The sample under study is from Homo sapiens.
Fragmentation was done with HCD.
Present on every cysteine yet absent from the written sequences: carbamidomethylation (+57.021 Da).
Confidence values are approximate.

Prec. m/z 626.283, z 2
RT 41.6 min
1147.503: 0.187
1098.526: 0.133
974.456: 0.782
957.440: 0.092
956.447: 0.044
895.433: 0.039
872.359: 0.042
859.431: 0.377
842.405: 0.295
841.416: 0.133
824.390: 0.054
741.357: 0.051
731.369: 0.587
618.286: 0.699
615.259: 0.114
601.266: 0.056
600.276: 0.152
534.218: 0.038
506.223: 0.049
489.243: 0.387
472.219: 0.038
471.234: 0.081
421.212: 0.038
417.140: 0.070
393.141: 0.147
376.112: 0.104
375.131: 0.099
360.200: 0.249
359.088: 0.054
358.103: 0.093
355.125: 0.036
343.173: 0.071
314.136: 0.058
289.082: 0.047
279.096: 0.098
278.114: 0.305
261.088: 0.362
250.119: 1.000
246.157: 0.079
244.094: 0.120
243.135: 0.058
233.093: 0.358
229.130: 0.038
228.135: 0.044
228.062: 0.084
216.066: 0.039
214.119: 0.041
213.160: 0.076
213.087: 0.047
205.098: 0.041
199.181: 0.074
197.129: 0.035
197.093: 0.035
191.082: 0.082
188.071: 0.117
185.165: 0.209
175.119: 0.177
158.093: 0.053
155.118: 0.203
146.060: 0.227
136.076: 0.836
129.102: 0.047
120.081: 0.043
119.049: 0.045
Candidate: NYDQLEENAR
Conf.: 99%
Next best: none
Monoisotopic mass: 1250.5527 Da
Share of listed intensity explained: 71%
Bonds covered: 8 of 9
Species: Homo sapiens
Order not fixed by the main ion series: N1-Y2
Labelled peaks:
136.076 → immonium Y
158.093 → y1-NH3
175.119 → y1
229.130 → y2-NH3
243.135 → int. LE
244.094 → int. DQ
246.157 → y2
250.119 → a2
261.088 → b2-NH3
278.114 → b2
279.096 → int. YD
343.173 → y3-NH3
360.200 → y3
375.131 → b3-H2O
376.112 → b3-NH3
393.141 → b3
421.212 → y7-H2O²⁺
471.234 → y4-H2O
472.219 → y4-NH3
489.243 → y4
600.276 → y5-H2O
618.286 → y5
731.369 → y6
841.416 → y7-H2O
842.405 → y7-NH3
859.431 → y7
956.447 → y8-H2O
974.456 → y8